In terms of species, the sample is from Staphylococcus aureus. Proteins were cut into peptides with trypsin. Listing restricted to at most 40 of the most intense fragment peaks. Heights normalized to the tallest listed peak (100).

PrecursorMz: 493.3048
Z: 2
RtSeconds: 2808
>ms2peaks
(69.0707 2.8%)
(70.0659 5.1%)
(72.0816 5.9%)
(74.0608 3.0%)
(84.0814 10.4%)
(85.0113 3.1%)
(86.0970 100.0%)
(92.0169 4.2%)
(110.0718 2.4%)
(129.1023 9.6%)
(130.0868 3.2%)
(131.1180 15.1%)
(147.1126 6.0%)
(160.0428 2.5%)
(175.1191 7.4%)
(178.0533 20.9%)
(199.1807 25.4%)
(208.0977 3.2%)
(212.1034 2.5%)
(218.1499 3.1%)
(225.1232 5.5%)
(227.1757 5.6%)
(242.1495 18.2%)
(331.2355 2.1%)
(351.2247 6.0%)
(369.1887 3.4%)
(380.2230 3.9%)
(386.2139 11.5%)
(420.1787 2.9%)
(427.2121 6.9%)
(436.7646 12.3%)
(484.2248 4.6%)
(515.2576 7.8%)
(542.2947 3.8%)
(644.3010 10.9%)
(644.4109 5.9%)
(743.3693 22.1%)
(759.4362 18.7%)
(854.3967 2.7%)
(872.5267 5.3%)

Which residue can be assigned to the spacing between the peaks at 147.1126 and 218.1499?
A gap of 71.0373 fits alanine (A), residue mass 71.0371.

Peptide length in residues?
It has 9 residues.

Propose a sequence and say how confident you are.
ILDGKQIAK (confidence 0.99)

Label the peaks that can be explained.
{"immonium K-NH3": 84.0814, "immonium L/I": 86.0970, "y1-H2O": 129.1023, "y1-NH3": 130.0868, "y1": 147.1126, "a2": 199.1807, "y2": 218.1499, "b2": 227.1757, "y3": 331.2355, "y7++": 380.2230, "y8++": 436.7646, "y6": 644.4109, "y7": 759.4362, "y8": 872.5267}
Probably mixed in: IQVEEPNR/2 at m/z 492.76, with y1 175.1191, b2 242.1495, y3 386.2139, y4 515.2576, y5 644.3010, y6 743.3693